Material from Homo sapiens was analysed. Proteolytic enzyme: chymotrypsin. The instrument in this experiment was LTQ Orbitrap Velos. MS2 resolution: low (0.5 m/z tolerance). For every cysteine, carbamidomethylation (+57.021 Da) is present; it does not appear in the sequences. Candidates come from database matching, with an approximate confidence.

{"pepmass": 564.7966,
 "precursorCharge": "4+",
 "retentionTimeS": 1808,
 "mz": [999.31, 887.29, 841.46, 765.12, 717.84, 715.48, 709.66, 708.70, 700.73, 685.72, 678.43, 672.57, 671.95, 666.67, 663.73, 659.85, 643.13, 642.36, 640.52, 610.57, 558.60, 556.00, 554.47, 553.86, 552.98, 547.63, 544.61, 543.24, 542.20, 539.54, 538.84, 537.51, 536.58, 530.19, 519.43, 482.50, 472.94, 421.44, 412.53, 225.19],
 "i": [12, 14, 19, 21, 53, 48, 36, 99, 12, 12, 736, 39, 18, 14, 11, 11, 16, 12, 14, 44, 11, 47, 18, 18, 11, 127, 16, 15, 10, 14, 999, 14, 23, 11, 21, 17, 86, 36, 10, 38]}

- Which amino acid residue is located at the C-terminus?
  Leucine or isoleucine (L/I)

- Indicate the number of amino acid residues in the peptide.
  Residue count: 20.

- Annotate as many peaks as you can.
  610.57 y11++ | 708.70 y13++ +PV | 472.94 y13+++ | 678.43 y18+++ | 225.19 b2 +SH | 421.44 b7++ | 519.43 b9++ +PV | 765.12 b13++

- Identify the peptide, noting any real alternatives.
  SHPRDFTPVCTTELGRAAKL [firm]

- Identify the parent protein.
  Peroxiredoxin-6 (PRDX6, P30041), residues 38 to 57.

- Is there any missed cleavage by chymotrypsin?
  The chain stayed uncut after F6 and L14, which makes 2.